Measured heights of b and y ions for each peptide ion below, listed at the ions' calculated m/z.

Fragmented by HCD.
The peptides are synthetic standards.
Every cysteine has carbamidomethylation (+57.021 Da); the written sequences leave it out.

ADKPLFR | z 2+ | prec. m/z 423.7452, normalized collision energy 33
(532.324,999) <y4>
(175.119,100) <y1>
(435.271,70) <y3>
(660.419,70) <y5>
(266.666,50) <y4^2>
(322.187,50) <y2>
(330.713,50) <y5^2>
(187.071,20) <b2>
(775.446,20) <y6>
(388.227,10) <y6^2>

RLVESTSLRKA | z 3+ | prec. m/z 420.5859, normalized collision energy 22
(574.367,999) <y5>
(498.303,932) <b4>
(381.727,799) <y7^2>
(585.336,466) <b5>
(287.687,400) <y5^2>
(338.211,400) <y6^2>
(369.261,400) <b3>
(487.335,400) <y4>
(585.851,266) <b10^2>
(374.251,200) <y3>
(675.415,200) <y6>
(521.804,133) <b9^2>
(686.383,133) <b6>
(762.447,133) <y7>
(270.192,67) <b2>

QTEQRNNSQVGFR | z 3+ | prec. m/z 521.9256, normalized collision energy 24
(478.277,999) <y4>
(379.209,838) <y3>
(667.832,516) <y11^2>
(606.336,387) <y5>
(603.310,354) <y10^2>
(718.355,354) <y12^2>
(539.281,193) <y9^2>
(693.368,193) <y6>
(230.114,97) <b2>
(239.642,97) <y4^2>
(871.402,97) <b7>
(479.720,64) <b8^2>
(322.187,32) <y2>
(543.750,32) <b9^2>

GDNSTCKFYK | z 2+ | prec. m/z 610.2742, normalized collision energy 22
(524.250,999) <y8^2>
(1073.436,260) <b9>
(147.113,180) <y1>
(310.176,130) <y2>
(910.372,130) <b8>
(933.450,100) <y7>
(846.418,90) <y6>
(457.245,70) <y3>
(374.131,60) <b4>
(745.370,60) <y5>
(581.763,50) <y9^2>
(763.304,50) <b7>
(585.340,40) <y4>
(287.099,30) <b3>
(467.229,30) <y7^2>
(1047.493,30) <y8>